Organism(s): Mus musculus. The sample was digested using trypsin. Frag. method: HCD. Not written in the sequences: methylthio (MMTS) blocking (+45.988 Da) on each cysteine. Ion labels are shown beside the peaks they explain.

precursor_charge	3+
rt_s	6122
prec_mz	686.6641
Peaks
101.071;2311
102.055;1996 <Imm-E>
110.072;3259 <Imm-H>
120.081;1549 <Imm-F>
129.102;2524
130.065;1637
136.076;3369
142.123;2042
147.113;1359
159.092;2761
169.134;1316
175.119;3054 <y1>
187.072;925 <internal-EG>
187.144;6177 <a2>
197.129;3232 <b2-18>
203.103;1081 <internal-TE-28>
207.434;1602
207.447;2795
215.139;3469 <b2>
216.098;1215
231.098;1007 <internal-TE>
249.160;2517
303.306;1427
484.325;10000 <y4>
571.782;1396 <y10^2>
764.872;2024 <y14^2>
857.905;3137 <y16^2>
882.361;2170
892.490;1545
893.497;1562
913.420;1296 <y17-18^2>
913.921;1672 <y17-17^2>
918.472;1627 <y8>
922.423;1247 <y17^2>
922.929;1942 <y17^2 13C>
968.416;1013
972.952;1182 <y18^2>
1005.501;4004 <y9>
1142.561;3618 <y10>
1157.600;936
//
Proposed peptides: {"LTEGEGSEIHSGDFDPVLR": "confident"}
Formula: C88H136N24O33
Monoisotopic mass: 2056.9702 Da
Precursor error: +0.1 ppm
Protein match: MAX gene-associated protein (Mga, A2AWL7)
Protein positions: 294-312
Measured neutral mass: 2056.970 Da